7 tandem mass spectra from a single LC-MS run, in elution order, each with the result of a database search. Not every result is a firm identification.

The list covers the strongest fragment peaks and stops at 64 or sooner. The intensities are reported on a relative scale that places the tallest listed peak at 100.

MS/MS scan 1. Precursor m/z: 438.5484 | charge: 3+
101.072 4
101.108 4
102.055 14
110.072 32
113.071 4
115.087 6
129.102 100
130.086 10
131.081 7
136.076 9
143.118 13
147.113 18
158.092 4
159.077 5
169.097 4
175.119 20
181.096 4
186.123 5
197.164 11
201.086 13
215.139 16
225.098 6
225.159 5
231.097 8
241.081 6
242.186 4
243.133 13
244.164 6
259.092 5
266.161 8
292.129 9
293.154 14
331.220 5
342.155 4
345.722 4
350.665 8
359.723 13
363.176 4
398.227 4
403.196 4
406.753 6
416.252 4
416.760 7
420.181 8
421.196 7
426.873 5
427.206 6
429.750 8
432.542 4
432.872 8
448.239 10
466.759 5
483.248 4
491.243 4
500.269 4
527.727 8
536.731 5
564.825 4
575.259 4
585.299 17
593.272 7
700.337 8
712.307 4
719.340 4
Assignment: KLEENN[Deamidated]HKTEA
ID confidence: 0.90
Other possibilities: KLEEN[Deamidated]NHKTEA, probability 0.05
The fragments leave the site open.
Peak assignments under the best match:
* 448.24 = y4
* 585.30 = y5
* 293.15 = y5 2+
* 700.34 = y6
* 350.67 = y6 2+
* 536.73 = y9 2+
* 593.27 = y10 2+
* 242.19 = b2
* 500.27 = b4
* 201.09 = y2-H2O
* 342.16 = y6-NH3 2+
* 527.73 = y9-H2O 2+
* 225.16 = b2-NH3
* 483.25 = b4-NH3
* 712.31 = b6-NH3
* 101.11 = a1
* 432.54 = prec-H2O 3+
* 432.87 = prec-NH3 3+
* 102.06 = Imm-E
* 110.07 = Imm-H

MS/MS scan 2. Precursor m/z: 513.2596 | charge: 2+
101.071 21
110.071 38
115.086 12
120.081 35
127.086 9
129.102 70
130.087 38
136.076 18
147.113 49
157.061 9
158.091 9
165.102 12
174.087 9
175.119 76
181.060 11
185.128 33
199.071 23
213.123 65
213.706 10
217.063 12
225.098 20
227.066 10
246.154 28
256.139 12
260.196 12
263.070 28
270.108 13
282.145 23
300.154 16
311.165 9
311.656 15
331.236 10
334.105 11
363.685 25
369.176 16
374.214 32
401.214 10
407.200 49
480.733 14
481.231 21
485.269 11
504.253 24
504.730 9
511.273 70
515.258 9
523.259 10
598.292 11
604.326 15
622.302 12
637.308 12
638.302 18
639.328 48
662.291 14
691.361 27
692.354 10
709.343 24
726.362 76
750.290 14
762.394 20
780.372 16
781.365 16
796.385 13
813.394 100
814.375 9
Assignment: [Formyl]-ALSSQHQAR
ID confidence: 0.85
Peak assignments:
* 175.12 = y1
* 246.15 = y2
* 374.21 = y3
* 511.27 = y4
* 256.14 = y4 2+
* 639.33 = y5
* 726.36 = y6
* 363.69 = y6 2+
* 813.39 = y7
* 407.20 = y7 2+
* 213.12 = b2
* 300.15 = b3
* 158.09 = y1-NH3
* 622.30 = y5-NH3
* 311.66 = y5-NH3 2+
* 709.34 = y6-NH3
* 282.15 = b3-H2O
* 369.18 = b4-H2O
* 185.13 = a2
* 504.25 = prec-H2O 2+
* 101.07 = Imm-Q
* 110.07 = Imm-H

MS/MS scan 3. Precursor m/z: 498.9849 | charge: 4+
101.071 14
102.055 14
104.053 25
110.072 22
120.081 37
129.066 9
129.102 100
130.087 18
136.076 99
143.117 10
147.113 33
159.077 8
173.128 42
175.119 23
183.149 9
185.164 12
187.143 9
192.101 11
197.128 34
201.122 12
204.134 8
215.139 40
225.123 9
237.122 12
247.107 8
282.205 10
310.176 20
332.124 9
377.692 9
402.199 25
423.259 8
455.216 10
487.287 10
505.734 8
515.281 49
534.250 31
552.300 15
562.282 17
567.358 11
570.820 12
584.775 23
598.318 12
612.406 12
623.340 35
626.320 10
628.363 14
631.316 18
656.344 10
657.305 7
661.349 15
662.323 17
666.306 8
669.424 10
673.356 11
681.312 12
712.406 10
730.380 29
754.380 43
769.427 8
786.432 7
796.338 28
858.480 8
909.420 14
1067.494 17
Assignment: KGTDIM[Oxidation]YTGTLDC[Carbamidomethyl]W[Dioxidation]RK
ID confidence: 0.90
Peak assignments:
* 147.11 = y1
* 681.31 = y4
* 796.34 = y5
* 909.42 = y6
* 455.22 = y6 2+
* 505.73 = y7 2+
* 1067.49 = y8
* 534.25 = y8 2+
* 584.78 = y9 2+
* 666.31 = y10 2+
* 402.20 = b4
* 515.28 = b5
* 662.32 = b6
* 129.10 = y1-H2O
* 130.09 = y1-NH3
* 657.31 = y10-H2O 2+
* 598.32 = b6-CH4SO
* 487.29 = a5
* 104.05 = Imm-M
* 136.08 = Imm-Y

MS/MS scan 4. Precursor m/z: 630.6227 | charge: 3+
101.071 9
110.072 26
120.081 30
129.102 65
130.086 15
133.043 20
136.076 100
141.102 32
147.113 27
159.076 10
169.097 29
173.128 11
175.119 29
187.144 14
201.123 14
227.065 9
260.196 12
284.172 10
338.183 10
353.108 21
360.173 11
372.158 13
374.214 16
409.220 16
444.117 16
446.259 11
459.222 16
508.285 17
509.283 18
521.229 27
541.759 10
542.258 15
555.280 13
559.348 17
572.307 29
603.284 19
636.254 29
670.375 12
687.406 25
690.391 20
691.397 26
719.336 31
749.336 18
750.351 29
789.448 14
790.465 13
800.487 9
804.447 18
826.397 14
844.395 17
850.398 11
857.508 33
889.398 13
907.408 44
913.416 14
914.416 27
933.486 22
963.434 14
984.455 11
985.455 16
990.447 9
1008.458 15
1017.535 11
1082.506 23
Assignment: KGTD[Carbamidomethyl]IM[Oxidation]YTGTLDC[Carbamidomethyl]WR
ID confidence: 0.45
Other possibilities: [Carbamidomethyl]-KGTDIM[Oxidation]YTGTLDC[Carbamidomethyl]WR, probability 0.15; K[Carbamidomethyl]GTDIM[Oxidation]YTGTLDC[Carbamidomethyl]WR, probability 0.10
The fragments leave the site open.
Peak assignments under the best match:
* 175.12 = y1
* 521.23 = y3
* 636.25 = y4
* 749.34 = y5
* 850.40 = y6
* 907.41 = y7
* 1008.46 = y8
* 459.22 = b4
* 572.31 = b5
* 719.34 = b6
* 360.17 = b6 2+
* 889.40 = y7-H2O
* 990.45 = y8-H2O
* 169.10 = b2-NH3
* 555.28 = b5-NH3
* 133.04 = Imm-C(cam)
* 136.08 = Imm-Y

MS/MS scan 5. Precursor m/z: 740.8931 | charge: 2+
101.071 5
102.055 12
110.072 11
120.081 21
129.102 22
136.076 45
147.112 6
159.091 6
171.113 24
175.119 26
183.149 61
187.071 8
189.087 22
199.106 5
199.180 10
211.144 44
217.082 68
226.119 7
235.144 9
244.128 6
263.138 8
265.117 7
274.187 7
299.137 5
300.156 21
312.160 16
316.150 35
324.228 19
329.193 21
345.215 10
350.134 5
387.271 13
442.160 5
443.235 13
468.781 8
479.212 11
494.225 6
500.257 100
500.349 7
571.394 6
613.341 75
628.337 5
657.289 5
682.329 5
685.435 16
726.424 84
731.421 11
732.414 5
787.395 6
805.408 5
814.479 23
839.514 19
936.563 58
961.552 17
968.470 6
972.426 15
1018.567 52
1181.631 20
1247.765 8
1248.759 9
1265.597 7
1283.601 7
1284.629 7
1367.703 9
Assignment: LGEYGFQ[Deamidated]NAILVR
ID confidence: 0.95
Peak assignments:
* 175.12 = y1
* 274.19 = y2
* 387.27 = y3
* 571.39 = y5
* 685.44 = y6
* 814.48 = y7
* 961.55 = y8
* 1018.57 = y9
* 1181.63 = y10
* 1367.70 = y12
* 171.11 = b2
* 300.16 = b3
* 350.13 = internal GEY
* 102.06 = Imm-E
* 120.08 = Imm-F
* 136.08 = Imm-Y

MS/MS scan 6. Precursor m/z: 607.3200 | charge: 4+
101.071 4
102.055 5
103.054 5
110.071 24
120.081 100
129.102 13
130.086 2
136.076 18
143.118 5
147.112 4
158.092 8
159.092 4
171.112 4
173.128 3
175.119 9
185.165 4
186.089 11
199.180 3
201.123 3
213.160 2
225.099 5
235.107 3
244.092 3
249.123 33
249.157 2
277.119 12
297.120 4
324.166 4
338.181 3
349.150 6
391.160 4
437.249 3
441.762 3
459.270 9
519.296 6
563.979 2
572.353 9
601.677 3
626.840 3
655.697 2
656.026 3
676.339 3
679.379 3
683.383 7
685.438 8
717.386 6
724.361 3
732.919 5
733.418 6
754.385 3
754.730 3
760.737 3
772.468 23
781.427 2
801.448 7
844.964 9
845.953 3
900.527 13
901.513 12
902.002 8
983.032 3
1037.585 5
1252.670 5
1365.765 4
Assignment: no reliable match

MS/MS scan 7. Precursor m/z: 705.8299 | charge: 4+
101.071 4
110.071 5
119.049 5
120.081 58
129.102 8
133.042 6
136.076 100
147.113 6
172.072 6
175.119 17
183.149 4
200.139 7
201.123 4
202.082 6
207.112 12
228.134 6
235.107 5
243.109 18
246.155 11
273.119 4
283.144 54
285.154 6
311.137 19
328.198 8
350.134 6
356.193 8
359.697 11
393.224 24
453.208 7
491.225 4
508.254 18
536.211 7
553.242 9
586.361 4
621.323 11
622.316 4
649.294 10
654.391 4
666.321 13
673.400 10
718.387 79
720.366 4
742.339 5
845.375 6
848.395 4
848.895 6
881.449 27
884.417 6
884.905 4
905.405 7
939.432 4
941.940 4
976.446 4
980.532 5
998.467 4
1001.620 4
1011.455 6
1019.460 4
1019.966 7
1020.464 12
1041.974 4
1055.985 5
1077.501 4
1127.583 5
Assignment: no reliable match

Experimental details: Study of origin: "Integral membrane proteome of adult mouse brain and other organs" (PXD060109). The biological source of the sample is Mus musculus. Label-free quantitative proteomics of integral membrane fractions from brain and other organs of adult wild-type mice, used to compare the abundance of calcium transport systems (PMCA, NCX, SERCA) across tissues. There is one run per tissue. Recorded for this sample: genotype: wild type; material: lung; extract: integral membrane fraction (carbonate-extracted); time: adult. Proteolysis: trypsin.